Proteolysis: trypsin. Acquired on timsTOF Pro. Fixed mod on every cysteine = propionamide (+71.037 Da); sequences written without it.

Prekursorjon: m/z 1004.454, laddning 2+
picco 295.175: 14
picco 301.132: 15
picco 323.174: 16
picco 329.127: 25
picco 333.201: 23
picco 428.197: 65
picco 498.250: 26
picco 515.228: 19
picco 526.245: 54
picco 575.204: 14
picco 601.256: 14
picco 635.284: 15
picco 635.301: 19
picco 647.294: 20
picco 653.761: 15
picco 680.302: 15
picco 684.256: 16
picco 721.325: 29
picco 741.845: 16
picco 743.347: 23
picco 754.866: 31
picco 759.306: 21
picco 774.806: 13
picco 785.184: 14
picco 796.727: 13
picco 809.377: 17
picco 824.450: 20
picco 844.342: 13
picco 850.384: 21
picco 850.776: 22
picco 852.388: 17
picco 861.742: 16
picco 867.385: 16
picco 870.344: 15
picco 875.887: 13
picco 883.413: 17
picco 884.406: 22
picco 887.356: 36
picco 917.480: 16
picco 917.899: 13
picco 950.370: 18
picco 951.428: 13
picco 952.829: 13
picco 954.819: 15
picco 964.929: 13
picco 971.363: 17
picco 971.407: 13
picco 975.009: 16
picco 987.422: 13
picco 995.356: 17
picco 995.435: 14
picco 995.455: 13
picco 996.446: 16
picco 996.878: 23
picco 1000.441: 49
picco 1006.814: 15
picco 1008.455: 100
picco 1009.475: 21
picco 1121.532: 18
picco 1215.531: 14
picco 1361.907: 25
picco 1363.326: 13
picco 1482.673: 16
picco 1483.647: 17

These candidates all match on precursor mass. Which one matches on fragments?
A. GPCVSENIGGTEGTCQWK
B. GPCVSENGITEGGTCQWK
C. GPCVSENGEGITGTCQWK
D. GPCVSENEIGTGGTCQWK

Answer: D

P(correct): 99%
Peak annotations: 301.132 is a(3) | 329.127 is b(3) | 428.197 is b(4) | 515.228 is b(5) | 635.301 is y(4) | 850.384 is y(7) | 887.356 is b(8) | 951.428 is y(8) | 995.435 is parent-H2O++ | 1000.441 is b(9) | 1008.455 is y(9) | 1121.532 is y(10) | 1215.531 is b(12)